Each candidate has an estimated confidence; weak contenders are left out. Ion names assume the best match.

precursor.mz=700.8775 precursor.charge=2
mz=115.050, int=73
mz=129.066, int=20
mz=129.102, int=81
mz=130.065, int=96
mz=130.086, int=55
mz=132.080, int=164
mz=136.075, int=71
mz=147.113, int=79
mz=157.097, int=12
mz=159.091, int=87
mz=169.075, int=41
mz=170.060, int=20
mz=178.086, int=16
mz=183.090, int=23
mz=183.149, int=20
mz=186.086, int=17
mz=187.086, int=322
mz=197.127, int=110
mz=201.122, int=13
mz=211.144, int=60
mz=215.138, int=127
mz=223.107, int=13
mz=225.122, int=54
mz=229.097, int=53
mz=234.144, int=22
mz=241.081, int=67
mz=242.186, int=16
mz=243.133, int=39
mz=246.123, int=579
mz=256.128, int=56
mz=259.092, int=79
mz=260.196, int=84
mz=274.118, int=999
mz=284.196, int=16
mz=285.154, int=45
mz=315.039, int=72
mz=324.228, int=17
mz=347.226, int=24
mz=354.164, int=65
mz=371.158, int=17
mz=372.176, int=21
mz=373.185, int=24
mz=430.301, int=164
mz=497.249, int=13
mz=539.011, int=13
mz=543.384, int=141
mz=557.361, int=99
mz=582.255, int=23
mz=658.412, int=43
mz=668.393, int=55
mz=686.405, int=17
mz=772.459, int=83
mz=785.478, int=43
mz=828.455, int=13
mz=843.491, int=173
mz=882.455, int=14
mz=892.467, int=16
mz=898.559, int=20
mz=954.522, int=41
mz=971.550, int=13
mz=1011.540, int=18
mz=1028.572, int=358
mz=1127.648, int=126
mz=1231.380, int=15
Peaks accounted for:
mz,ion
129.102,y1-H2O
130.086,y1-NH3
147.113,y1
157.097,int VG
159.091,immonium W
186.086,int GQ
242.186,y2-H2O
246.123,a2
260.196,y2
274.118,b2
284.196,int IGL
285.154,int VGQ
373.185,b3
430.301,y4
543.384,y5
658.412,y6
772.459,y7
843.491,y8
954.522,y9-NH3
971.550,y9
1011.540,y10-NH3
1028.572,y10
1127.648,y11
Best candidate: SWVGQANDIGLLK (confident)
Mods: none | Elemental formula: C63H101N17O19 | Monoisotopic mass: 1399.7460 Da | Matched intensity: 61% | Bond coverage: 10 of 12 | Precursor neutral mass: 1399.740 Da | Order taken from the database: S1-W2, G10-L11

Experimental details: Material from Homo sapiens was analysed. The method of fragmentation was HCD.